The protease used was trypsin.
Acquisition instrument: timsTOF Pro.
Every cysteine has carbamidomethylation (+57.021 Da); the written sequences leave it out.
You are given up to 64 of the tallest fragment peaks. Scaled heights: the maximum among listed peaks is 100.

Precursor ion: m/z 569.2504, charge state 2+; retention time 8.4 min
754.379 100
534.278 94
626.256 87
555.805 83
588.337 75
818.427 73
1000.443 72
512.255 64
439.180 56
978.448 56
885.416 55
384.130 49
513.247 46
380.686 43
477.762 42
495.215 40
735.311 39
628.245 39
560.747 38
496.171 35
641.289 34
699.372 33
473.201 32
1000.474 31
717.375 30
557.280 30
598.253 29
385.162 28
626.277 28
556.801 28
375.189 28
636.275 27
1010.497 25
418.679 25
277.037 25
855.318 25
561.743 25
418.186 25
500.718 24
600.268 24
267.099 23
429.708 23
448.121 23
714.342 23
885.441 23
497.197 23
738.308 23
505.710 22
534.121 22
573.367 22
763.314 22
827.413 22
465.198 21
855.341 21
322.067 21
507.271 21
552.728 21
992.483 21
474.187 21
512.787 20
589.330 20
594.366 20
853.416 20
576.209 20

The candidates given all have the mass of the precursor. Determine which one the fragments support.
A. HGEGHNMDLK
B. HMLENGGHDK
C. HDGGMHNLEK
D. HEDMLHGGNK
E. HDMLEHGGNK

Choice E (HDMLEHGGNK).

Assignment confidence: confident, 99%
Ions assigned: 384.130 b3, 439.180 b8++, 512.255 y5, 560.747 precursor-NH3++, 626.256 b5, 641.289 y6, 754.379 y7, 763.314 b6, 885.416 y8, 1000.443 y9